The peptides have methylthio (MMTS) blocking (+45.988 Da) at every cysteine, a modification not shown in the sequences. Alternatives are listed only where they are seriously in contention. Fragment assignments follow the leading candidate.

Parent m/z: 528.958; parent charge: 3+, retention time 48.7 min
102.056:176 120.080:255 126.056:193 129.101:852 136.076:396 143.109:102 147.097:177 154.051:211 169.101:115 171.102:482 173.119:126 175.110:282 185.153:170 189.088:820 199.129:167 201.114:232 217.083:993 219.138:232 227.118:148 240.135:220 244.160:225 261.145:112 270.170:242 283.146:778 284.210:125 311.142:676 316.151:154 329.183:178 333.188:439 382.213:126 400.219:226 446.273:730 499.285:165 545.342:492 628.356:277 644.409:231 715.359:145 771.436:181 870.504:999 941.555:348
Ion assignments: 333.188 y3 +ASR, 446.273 y4 +I, 545.342 y5 +V, 644.409 y6 +V, 870.504 y8 +PE, 217.083 b2 +SE, 316.151 b3 +V, 715.359 b7, 189.088 a2, 329.183 int AEK, 400.219 int AEKA, 102.056 immonium E
Leading candidate: SEVAEKAPEVVIASR
Conf.: 99%
Also possible: none
Monoisotopic mass: 1583.8519 Da
Explained intensity: 42%
Bond coverage: 7 of 14
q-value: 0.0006

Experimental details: Source species: Solanum tuberosum. The sample: material: tuber tissue. Digestion enzyme: trypsin. The data come from Q Exactive.